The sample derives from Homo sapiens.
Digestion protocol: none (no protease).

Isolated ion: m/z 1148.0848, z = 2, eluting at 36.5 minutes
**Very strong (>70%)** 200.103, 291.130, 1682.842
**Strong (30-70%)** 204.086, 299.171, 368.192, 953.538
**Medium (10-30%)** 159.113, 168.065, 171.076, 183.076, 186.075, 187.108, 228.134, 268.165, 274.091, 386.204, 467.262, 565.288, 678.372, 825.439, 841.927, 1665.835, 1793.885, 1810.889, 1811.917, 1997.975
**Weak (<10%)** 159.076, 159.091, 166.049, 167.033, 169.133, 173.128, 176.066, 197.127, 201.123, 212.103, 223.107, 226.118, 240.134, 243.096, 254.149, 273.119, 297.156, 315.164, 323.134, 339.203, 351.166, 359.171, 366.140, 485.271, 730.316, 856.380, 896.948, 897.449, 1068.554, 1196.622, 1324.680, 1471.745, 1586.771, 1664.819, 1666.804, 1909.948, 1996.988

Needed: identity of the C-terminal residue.
The residue is phenylalanine (F).

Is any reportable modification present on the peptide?
None to report.

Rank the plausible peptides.
AQVSVQPNFQQDKFLGRWF (near certain, 99%)

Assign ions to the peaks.
565.288 (y(4)); 678.372 (y(5)); 825.439 (y(6)); 953.538 (y(7)); 1068.554 (y(8)); 1196.622 (y(9)); 1324.680 (y(10)); 1471.745 (y(11)); 1682.842 (y(13)); 841.927 (y(13) 2+); 1810.889 (y(14)); 1996.988 (y(16)); 200.103 (b(2)); 299.171 (b(3)); 386.204 (b(4)); 485.271 (b(5)); 1664.819 (y(13)-H2O); 1793.885 (y(14)-NH3); 896.948 (y(14)-H2O 2+); 897.449 (y(14)-NH3 2+); 183.076 (b(2)-NH3); 368.192 (b(4)-H2O); 467.262 (b(5)-H2O); 159.113 (int. VS-CO); 187.108 (int. VS); 212.103 (int. PN); 226.118 (int. QP); 228.134 (int. QV); 297.156 (int. QVS-H2O); 315.164 (int. QVS); 359.171 (int. PNF); 730.316 (int. PNFQQD); 159.091 (immonium W); 1997.975 (y(16) isotope)